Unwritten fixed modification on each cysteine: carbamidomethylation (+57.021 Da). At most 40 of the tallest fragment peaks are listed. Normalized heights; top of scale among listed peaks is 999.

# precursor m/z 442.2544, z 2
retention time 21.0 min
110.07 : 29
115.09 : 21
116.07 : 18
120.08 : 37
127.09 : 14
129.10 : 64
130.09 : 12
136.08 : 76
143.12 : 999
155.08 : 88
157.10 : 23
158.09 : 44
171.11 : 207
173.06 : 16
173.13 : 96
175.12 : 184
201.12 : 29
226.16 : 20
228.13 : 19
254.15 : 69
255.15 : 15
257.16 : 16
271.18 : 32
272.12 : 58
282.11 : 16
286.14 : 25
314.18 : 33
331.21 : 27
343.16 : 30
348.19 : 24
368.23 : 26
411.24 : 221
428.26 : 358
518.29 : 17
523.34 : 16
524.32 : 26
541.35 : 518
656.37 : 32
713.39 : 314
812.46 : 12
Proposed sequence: AVDGGIPVR (0.55); or AVDGIGPVR (0.40)
Neutral mass: 882.494 Da
What each peak is under the best match:
- 143.12: a(2)
- 541.35: y(5)
- 713.39: y(7)
- 171.11: b(2)
- 175.12: y(1)
- 272.12: int. VDG
- 158.09: y(1)-NH3
- 271.18: y(5)^2
- 343.16: b(4)
- 524.32: y(5)-NH3
- 286.14: b(3)
- 228.13: int. GGI
- 173.06: int. DG
- 257.16: y(2)-NH3
- 812.46: y(8)

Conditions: The specimen is from Mus musculus. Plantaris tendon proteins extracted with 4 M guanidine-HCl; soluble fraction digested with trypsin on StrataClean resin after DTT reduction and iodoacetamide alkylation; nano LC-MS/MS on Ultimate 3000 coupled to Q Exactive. The sample: material: plantaris tendon; genotype: wild type; treatment: mechanical overload; time: 14 days overload; extract: 4 M guanidine-HCl soluble fraction. Enzymatic digestion was performed using trypsin. Instrument = Q Exactive.